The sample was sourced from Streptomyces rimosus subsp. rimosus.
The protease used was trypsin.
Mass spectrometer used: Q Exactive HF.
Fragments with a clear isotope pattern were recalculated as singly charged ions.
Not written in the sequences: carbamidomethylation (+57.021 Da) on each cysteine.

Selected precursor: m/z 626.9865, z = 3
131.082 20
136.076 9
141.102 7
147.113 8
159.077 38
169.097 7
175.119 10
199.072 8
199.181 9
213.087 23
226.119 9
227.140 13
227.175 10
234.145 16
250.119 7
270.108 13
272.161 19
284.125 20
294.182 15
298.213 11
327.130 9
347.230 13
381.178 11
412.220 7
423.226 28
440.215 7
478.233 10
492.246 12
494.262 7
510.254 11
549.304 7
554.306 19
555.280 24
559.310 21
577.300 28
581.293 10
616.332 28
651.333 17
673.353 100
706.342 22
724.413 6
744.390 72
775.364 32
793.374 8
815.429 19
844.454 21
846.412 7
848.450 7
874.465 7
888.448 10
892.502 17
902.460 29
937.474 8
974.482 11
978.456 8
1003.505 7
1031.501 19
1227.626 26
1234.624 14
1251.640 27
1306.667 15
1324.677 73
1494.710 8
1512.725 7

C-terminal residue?
K = lysine.

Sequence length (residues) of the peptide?
A total of 20 residues.

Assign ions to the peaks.
131.082 a2
141.102 int. AP-CO
147.113 y1
159.077 b2
169.097 int. AP
213.087 int. PD
234.145 y2
270.108 int. GPD
272.161 b3
284.125 int. PDA
294.182 int. PPV
327.130 int. GGPD
347.230 y3
381.178 int. PDAP
423.226 int. PPVE
478.233 int. PDAPP
510.254 int. PPVES
555.280 b6
559.310 y5
577.300 int. PDAPPV
581.293 int. PPVESA
616.332 y6
673.353 y7
744.390 y8
815.429 y9
848.450 b9
902.460 y10
1031.501 y11
1227.626 y13
1306.667 y14-H2O
1324.677 y14

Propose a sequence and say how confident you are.
SALPDAPPVESAAGGPDLSK (99%)

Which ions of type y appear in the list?
y1, y2, y3, y5, y6, y7, y8, y9, y10, y11, y13 and y14.